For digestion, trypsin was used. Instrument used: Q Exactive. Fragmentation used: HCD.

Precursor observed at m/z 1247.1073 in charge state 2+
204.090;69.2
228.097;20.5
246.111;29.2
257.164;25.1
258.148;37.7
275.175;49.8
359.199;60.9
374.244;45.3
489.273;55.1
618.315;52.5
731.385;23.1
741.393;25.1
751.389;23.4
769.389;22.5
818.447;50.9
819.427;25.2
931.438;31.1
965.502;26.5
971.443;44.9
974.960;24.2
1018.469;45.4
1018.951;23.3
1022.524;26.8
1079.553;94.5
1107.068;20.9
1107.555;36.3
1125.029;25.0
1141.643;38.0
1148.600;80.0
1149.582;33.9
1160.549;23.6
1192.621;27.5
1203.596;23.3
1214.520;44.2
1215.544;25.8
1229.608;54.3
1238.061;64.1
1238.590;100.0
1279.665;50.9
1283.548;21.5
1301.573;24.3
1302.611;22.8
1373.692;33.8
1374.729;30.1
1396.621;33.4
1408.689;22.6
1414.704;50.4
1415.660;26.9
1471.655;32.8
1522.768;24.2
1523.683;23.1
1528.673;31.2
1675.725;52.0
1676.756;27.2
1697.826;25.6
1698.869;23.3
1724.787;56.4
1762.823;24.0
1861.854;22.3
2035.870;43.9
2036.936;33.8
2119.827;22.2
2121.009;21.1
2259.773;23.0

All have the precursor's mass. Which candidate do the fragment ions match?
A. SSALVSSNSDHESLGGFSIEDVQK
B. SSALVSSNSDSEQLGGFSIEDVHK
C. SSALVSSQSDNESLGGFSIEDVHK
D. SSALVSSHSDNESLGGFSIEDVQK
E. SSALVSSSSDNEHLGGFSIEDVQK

Choose D, SSALVSSHSDNESLGGFSIEDVQK.

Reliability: high
Ion assignments: y(2) 275.175; y(3) 374.244; y(4) 489.273; y(5) 618.315; y(6) 731.385; y(7) 818.447; y(8) 965.502; y(9) 1022.524; y(10) 1079.553; y(11) 1192.621; y(12) 1279.665; y(13) 1408.689; y(14) 1522.768; y(16) 1724.787; y(17) 1861.854; y(17)++ 931.438; y(18)++ 974.960; y(19)++ 1018.469; y(23)++ 1203.596; b(3) 246.111; b(4) 359.199; b(8) 769.389; b(10) 971.443; b(12) 1214.520; b(13) 1301.573; b(15) 1471.655; b(16) 1528.673; b(17) 1675.725; b(18) 1762.823; y(2)-H2O 257.164; y(2)-NH3 258.148; b(3)-H2O 228.097; b(8)-H2O 751.389; b(13)-H2O 1283.548; b(14)-H2O 1396.621; a(8) 741.393; precursor-H2O++ 1238.061; precursor-NH3++ 1238.590